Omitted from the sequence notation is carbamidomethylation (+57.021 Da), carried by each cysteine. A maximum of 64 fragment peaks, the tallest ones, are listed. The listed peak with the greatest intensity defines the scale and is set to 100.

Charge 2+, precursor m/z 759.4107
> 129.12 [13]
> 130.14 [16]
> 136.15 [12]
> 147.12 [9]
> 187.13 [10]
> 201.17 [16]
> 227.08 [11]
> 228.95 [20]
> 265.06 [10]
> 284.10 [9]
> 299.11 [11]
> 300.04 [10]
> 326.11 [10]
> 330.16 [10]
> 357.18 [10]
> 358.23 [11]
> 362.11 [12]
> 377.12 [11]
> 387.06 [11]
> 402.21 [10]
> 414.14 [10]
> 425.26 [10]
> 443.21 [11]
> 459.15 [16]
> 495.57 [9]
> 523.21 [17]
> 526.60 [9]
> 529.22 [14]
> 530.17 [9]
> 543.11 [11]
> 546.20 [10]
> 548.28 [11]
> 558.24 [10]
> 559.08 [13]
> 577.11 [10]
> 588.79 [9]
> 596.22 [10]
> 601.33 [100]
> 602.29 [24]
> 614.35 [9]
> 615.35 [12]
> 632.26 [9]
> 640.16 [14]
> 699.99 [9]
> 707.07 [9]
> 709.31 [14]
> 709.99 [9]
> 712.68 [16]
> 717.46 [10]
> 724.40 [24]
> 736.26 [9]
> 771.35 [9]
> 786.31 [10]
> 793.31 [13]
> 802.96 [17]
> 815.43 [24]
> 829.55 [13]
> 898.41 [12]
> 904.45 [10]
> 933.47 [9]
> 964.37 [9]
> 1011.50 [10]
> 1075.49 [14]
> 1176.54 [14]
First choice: IDLTLM(+15.99)TIPEVEK
Match probability: 0.99
Elemental formula: C67H116N14O23S; Calculated mass: 1516.8058 Da; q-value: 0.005; Precursor neutral mass: 1516.807 Da; Residues whose order the peaks leave open: I1-D2, L5-M6, T7-I8, P9-E12
Marked peaks: 147.12 -> y1 | 601.33 -> y5 | 815.43 -> y7 | 1075.49 -> y9 | 1176.54 -> y10 | 588.79 -> y10^2 | 228.95 -> b2 | 443.21 -> b4 | 129.12 -> y1-H2O | 357.18 -> y3-H2O | 425.26 -> b4-H2O | 786.31 -> b7-H2O | 602.29 -> y5+i

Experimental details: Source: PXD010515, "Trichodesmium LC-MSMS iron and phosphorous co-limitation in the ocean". Species sampled: Trichodesmium erythraeum IMS101. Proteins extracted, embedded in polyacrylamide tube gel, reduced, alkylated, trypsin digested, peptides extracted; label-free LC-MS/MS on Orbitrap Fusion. The enzyme used for digestion was trypsin. Note that the instrument was Orbitrap Fusion. Fragment masses are of low resolution, good to about 0.5 m/z.